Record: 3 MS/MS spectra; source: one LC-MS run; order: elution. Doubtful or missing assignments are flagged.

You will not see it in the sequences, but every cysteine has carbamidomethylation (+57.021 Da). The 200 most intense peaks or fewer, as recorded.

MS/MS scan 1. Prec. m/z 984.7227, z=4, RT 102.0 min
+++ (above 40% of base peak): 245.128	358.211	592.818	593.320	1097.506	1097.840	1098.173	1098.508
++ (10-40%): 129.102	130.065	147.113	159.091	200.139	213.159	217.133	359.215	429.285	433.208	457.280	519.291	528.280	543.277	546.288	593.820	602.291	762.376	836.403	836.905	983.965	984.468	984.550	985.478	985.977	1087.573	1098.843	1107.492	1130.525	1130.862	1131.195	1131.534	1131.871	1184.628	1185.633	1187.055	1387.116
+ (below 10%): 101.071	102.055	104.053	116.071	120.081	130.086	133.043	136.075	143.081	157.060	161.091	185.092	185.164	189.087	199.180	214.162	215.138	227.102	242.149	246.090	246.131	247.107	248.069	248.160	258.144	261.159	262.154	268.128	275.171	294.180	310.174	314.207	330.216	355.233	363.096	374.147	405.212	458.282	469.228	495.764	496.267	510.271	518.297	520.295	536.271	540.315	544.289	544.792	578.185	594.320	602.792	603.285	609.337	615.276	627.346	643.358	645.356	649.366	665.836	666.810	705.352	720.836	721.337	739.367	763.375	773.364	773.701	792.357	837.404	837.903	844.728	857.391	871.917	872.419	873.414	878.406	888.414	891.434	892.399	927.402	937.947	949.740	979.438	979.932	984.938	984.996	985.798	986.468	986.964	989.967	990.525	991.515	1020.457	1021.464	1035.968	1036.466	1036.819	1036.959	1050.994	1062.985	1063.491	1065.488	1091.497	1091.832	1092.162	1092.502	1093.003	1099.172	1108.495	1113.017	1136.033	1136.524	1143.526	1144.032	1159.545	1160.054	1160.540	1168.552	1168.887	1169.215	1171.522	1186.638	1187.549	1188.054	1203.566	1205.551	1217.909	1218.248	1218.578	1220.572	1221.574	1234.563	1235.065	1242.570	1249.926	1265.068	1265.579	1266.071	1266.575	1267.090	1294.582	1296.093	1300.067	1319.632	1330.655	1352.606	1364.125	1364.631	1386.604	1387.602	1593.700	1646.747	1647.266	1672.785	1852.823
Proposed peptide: STPFIVPSSPTEQEGRQDKPMDTSVLSEEGGEPFQK picked at isotope +1 (probable)
Calculated monoisotopic mass: 3933.8578 Da
Bonds covered: 14 of 35
Source protein: TP53-binding protein 1 (TP53BP1, Q12888)
Marked peaks: y1 (147.113), y2 (275.171), y4 (519.291), y6 (705.352), y7 (762.376), y9 (1020.457), y10 (1107.492), y11 (1220.572), y12 (1319.632), y18^2 (989.967), y30^3 (1097.506), y31^3 (1130.525), b2 (189.087), b4 (433.208), b5 (546.288), b6 (645.356), y1-18 (129.102), y1-17 (130.086), y3-17 (405.212), b3-18 (268.128), b5-18 (528.280), b6-18 (627.346), a2 (161.091), a3 (258.144), a5 (518.297), precursor^4 (984.468), int. PFI (358.211), int. PFIV (457.280), immonium Q (101.071), immonium E (102.055), immonium M (104.053), immonium F (120.081), int. PFI 13C (359.215), int. PFIV 13C (458.282), y4 13C (520.295), y7 13C (763.375), y9 13C (1021.464), y30^3 13C (1097.840), y30^3 13C2 (1098.173), y30^3 13C3 (1098.508), y10 13C (1108.495), y31^3 13C (1130.862), y31^3 13C2 (1131.195), y31^3 13C3 (1131.534), y11 13C (1221.574)

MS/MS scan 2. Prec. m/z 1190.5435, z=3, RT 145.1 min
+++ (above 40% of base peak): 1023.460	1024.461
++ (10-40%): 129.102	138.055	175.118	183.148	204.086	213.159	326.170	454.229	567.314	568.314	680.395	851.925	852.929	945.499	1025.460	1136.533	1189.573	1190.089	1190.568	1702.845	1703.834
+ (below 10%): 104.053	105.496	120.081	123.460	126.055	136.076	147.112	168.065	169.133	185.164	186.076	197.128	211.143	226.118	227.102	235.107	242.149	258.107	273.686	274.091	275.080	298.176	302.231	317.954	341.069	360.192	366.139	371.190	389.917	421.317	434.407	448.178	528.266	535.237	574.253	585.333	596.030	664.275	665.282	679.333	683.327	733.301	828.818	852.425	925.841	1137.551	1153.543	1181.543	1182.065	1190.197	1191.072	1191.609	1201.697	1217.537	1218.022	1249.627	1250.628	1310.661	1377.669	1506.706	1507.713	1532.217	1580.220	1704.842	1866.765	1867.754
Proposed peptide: LVYDKCNEN(deam)CGGMDPIPVEQLIPYVEEDGSK (possible) / LVYDKCN(deam)ENCGGMDPIPVEQLIPYVEEDGSK (unlikely) / LVYDKCNENCGGMDPIPVEQLIPYVEEDGSK picked at isotope +1 (unlikely)
Source protein: Mediator of RNA polymerase II transcription subunit 30 (MED30, Q96HR3)
Marked peaks (top candidate): y1 (147.112), y5 (535.237), y6 (664.275), y9 (1023.460), y10 (1136.533), y11 (1249.627), y12 (1377.669), y15 (1702.845), y15^2 (851.925), b2 (213.159), b16 (1867.754), b21^2 (1217.537), y1-18 (129.102), a2 (185.164), int. CGG (275.080), int. DPI (326.170), int. PYV (360.192), int. EQL (371.190), int. PVEQ (454.229), int. PVEQL (567.314), int. PVEQLI (680.395), int. PYVEED (733.301), immonium M (104.053), immonium Y (136.076), int. PVEQL 13C (568.314), y6 13C (665.282), y15^2 13C (852.425), y15^2 13C2 (852.929), y9 13C (1024.461), y9 13C2 (1025.460), y11 13C (1250.628), y15 13C (1703.834), y15 13C2 (1704.842)

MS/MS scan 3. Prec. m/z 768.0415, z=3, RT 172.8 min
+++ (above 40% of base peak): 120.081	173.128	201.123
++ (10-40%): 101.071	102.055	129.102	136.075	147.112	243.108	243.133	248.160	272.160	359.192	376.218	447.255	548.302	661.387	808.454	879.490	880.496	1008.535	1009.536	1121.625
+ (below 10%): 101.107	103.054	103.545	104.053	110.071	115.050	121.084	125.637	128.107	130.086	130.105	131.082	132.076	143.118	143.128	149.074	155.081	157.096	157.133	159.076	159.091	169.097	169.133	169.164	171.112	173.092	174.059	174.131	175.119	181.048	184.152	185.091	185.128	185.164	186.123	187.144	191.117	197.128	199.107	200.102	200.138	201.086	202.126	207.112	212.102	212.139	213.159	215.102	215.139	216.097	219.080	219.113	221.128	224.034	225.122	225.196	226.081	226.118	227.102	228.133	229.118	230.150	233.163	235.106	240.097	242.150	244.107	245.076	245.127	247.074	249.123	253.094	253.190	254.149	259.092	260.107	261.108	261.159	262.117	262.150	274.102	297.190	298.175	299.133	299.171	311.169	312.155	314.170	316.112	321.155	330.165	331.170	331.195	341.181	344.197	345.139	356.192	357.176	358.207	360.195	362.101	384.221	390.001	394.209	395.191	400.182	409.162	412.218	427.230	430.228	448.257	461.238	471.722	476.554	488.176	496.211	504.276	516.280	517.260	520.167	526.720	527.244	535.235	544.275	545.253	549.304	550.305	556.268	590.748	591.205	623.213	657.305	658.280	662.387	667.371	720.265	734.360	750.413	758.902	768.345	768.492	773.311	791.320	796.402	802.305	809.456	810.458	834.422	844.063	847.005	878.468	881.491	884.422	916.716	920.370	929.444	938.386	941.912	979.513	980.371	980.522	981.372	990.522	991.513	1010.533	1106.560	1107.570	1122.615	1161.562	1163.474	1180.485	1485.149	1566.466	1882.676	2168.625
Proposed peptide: SIASADMDFNQLEAFLTAQTK picked at isotope +1 (probable)
Calculated monoisotopic mass: 2300.0995 Da
Bonds covered: 17 of 20
Source protein: COMM domain-containing protein 1 (COMMD1, Q8N668)
Marked peaks: y1 (147.112), y2 (248.160), y3 (376.218), y4 (447.255), y5 (548.302), y6 (661.387), y6^2 (331.195), y7 (808.454), y8 (879.490), y9 (1008.535), y10 (1121.625), b2 (201.123), b3 (272.160), b4 (359.192), b5 (430.228), b6 (545.253), b8 (791.320), b9 (938.386), b11 (1180.485), y1-18 (129.102), y1-17 (130.086), y2-18 (230.150), y3-18 (358.207), y9-18 (990.522), y9-17 (991.513), b3-18 (254.149), b4-18 (341.181), b5-18 (412.218), b6-18 (527.244), b7-18 (658.280), b8-18 (773.311), b9-18 (920.370), b11-17 (1163.474), a2 (173.128), a6 (517.260), int. AS-28 (131.082), int. TA-18 (155.081), int. IA-28 (157.133), int. AS (159.076), int. TA (173.092), int. IA (185.128), int. LT-28 (187.144), int. AF-28 (191.117), int. LT-18 (197.128), int. AQ (200.102), int. EA (201.086), int. LT (215.139), int. DM-28 (219.080), int. AF (219.113), int. LE-18 (225.122), int. FL-28 (233.163), int. QL (242.150), int. NQ (243.108), int. LE (243.133), int. DM (247.074), int. FL (261.159), int. FN (262.117), int. SAD (274.102), int. LEA (314.170), int. ASAD (345.139), int. NQL (356.192), int. DMD (362.101), int. LEAF (461.238), immonium Q (101.071), immonium K (101.107), immonium E (102.055), immonium M (104.053), immonium F (120.081), immonium F 13C (121.084), y1-18 13C (130.105), a2 13C (174.131), b2 13C (202.126), b4 13C (360.195), y4 13C (448.257), y5 13C (549.304), y5 13C2 (550.305), y6 13C (662.387), y7 13C (809.456), y7 13C2 (810.458), y8 13C (880.496), y8 13C2 (881.491), y9 13C (1009.536), y9 13C2 (1010.533)

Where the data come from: The sample is from Homo sapiens. Sample details: method: strong cation exchange fractionation; extract: strong cation exchange peptide fraction; fraction: SCX fraction 4. The sample was digested using trypsin. Fragmentation method: HCD.